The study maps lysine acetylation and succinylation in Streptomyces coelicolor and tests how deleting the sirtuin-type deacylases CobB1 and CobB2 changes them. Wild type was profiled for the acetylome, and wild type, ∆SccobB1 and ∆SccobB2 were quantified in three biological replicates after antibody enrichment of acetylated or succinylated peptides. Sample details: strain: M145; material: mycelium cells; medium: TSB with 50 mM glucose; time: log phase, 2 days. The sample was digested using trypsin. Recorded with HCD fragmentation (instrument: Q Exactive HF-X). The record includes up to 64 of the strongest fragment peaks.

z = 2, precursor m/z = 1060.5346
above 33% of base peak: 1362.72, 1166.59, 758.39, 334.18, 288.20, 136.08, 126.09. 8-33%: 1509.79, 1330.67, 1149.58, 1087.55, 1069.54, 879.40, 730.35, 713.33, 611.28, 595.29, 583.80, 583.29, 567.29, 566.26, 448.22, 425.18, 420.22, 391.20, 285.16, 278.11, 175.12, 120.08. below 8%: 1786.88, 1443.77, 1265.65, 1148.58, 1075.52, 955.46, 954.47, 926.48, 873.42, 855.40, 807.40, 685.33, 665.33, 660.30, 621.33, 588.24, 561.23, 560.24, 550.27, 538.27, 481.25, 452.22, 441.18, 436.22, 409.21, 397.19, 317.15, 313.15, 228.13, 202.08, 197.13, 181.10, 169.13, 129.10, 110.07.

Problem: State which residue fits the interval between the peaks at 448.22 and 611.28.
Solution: The observed gap, 163.06, agrees with the residue mass of tyrosine (Y), 163.06.

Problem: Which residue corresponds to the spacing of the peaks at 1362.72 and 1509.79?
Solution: The gap comes to 147.07. The residue that fits is phenylalanine (F), residue mass 147.07.

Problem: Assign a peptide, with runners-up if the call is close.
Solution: YK[Acetyl]GGYFPVPPVDHFADLR, secure, 98%

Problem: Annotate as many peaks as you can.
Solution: y1 175.12, y2 288.20, y5 621.33, y6 758.39, y7 873.42, y9 1069.54, y10 1166.59, y10^2 583.80, y12 1362.72, y13 1509.79, y16 1786.88, b2 334.18, b3 391.20, b4 448.22, b5 611.28, b7 855.40, b8 954.47, b10 1148.58, y8-NH3 955.46, y10-NH3 1149.58, b2-NH3 317.15, a4 420.22, a5 583.29, a8 926.48, internal-PV-CO 169.13, internal-PV 197.13, internal-K[Acetyl]G 228.13, internal-GGY 278.11, internal-K[Acetyl]GG 285.16, internal-PPVD 409.21, internal-GGYF 425.18, immonium H 110.07, immonium F 120.08, immonium K(ac)-NH3 126.09, immonium Y 136.08

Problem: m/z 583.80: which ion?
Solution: The ion y10^2 accounts for m/z 583.80: the last 10 residues (PPVDHFADLR), charge 2+.

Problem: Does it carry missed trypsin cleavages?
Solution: Missed cleavages: none.

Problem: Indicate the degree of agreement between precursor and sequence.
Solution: Expected m/z 1060.5336; deviation +0.9 ppm.

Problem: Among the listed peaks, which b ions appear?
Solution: b2, b3, b4, b5, b7, b8 and b10.